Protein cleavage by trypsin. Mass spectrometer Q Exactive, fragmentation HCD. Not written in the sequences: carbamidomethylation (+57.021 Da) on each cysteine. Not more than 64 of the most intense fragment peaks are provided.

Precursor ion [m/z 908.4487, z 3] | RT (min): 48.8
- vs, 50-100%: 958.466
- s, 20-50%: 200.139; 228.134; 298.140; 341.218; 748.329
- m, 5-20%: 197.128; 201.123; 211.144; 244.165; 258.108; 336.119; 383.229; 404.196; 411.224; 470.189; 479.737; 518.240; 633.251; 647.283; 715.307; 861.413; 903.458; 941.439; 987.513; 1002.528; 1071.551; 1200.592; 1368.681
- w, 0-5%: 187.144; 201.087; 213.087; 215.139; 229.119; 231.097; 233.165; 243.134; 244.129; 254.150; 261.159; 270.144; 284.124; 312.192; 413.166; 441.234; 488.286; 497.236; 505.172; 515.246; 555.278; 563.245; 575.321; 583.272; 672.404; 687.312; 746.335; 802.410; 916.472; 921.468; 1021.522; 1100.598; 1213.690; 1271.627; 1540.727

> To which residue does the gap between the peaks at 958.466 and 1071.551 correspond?
The step is 113.085; leucine or isoleucine (L/I) has residue mass 113.084 and matches it.

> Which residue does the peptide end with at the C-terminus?
Lysine [K].

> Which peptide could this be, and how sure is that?
* NIIFSSSATVYGDPAEIPITENCPK (confidence 0.99)

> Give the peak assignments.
{"187.14": "IT-CO internal", "197.13": "IT-H2O internal", "200.14": "a2", "201.09": "AE internal", "201.12": "TV internal", "211.14": "IP internal", "213.09": "DP internal", "215.14": "IT internal", "228.13": "b2", "231.10": "TE internal", "233.17": "IF-CO internal", "243.13": "EI internal", "244.17": "y2", "261.16": "IF internal", "284.12": "DPA internal", "298.14": "PAE internal", "312.19": "PIT internal", "336.12": "YGD internal", "341.22": "b3", "404.20": "y3", "411.22": "PAEI internal", "413.17": "DPAE internal", "441.23": "PITE internal", "479.74": "y8²⁺", "488.29": "b4", "505.17": "TENC internal", "518.24": "y4", "555.28": "PITEN internal", "575.32": "b5", "647.28": "y5", "715.31": "PITENC internal", "748.33": "y6", "802.41": "b8-H2O", "861.41": "y7", "903.46": "b9-H2O", "921.47": "b9", "941.44": "y8-NH3", "958.47": "y8", "1002.53": "b10-H2O", "1071.55": "y9", "1200.59": "y10", "1271.63": "y11", "1368.68": "y12", "1540.73": "y14"}